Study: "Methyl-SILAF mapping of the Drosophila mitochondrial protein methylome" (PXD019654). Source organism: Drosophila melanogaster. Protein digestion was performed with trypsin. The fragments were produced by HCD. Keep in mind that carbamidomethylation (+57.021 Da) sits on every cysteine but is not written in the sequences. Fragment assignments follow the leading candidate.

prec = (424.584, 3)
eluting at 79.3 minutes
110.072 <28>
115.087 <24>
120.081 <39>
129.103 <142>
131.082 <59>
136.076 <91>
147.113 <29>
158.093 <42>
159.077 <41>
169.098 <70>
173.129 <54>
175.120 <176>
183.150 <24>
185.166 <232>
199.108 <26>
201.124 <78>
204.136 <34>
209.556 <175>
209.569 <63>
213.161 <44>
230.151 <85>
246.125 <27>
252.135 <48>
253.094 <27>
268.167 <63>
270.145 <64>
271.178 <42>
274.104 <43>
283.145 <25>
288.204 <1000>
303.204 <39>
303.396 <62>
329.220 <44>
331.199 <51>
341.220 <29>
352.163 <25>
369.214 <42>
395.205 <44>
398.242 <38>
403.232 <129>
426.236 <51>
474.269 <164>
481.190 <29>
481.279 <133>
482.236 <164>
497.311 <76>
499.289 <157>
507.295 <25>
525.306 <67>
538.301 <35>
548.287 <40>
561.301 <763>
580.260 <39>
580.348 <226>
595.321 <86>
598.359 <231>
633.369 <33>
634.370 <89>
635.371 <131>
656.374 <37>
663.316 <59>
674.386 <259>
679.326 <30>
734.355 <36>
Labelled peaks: y(1) +R 175.120 | y(2) +L 288.204 | y(3) +D 403.232 | y(4) +A 474.269 | y(5) +S 561.301 | y(6) +L 674.386 | b(2) +TK 230.151 | b(3) +T 331.199 | b(5) +PA 499.289 | b(6) +V 598.359 | y(1)-NH3 158.093 | y(2)-NH3 271.178 | y(6)-H2O 656.374 | b(5)-H2O 481.279 | b(6)-H2O 580.348 | a(3) 303.204 | int(SA-CO) 131.082 | int(SA) 159.077 | int(PA) 169.098 | int(LS-CO) 173.129 | int(VL-CO) 185.166 | int(TP) 199.108 | int(LS) 201.124 | int(VL) 213.161 | int(TPA-H2O) 252.135 | int(PAV) 268.167 | int(TPA) 270.145 | int(SAD) 274.104 | int(TPAV) 369.214 | int(KTPA) 398.242
Proposed peptide: TKTPAVLSADLR (0.99)
Chemical formula: C55H98N16O18
Monoisotopic mass: 1270.7245 Da
Bonds covered: 9 of 11
Protein: Electron transfer flavoprotein subunit beta (Etfb, Q8MR58)
Protein's organism: Drosophila melanogaster
Precursor neutral mass: 1270.730 Da
Order not fixed by the main ion series: T1-K2, P4-A5
Looks chimeric with: MPHDVVLSGYR [z=3] - y(3) 395.205 | b(4) 481.190 | y(4) 482.236 | b(5) 580.260 | y(5) 595.321 | b(6) 679.326